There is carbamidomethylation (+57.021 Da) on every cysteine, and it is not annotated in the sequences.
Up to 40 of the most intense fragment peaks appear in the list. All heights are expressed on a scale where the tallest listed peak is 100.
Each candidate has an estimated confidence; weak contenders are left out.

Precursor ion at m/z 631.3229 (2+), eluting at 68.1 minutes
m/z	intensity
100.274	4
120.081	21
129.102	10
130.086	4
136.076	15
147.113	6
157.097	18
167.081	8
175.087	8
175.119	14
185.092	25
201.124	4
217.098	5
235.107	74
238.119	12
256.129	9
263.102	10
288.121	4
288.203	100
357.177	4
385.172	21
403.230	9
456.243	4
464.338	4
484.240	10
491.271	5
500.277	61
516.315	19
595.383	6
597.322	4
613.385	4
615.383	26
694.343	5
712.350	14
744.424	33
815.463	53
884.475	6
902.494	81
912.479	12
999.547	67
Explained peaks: 175.119 -> y1+ +R, 288.203 -> y2+ +L, 403.230 -> y3+ +D, 516.315 -> y4+ +I, 615.383 -> y5+ +V, 744.424 -> y6+ +E, 815.463 -> y7+ +A, 902.494 -> y8+ +S, 999.547 -> y9+ +P, 500.277 -> y9++, 263.102 -> b2+ +DF, 491.271 -> y9-H2O++, 235.107 -> a2+, 157.097 -> internal PS-CO, 167.081 -> internal PS-H2O, 185.092 -> internal PS, 238.119 -> internal PSA-H2O, 256.129 -> internal PSA, 288.121 -> internal SAE, 385.172 -> internal PSAE, 484.240 -> internal PSAEV, 597.322 -> internal PSAEVI, 120.081 -> imm F
Best hit: DFPSAEVIDLR 0.99
Elemental formula: C56H88N14O19 | Calculated monoisotopic mass: 1260.6350 Da | Intensity explained: 86% | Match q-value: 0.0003 | Species: Segatella baroniae | Neutral mass: 1260.631 Da | Order not fixed by the main ion series: D1-F2

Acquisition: The sample comes from Segatella baroniae B14. Sample conditions: strain: B14; material: cells; medium: M2-B. Protein digestion was performed with trypsin. Instrument: Q Exactive HF (fragmentation by HCD).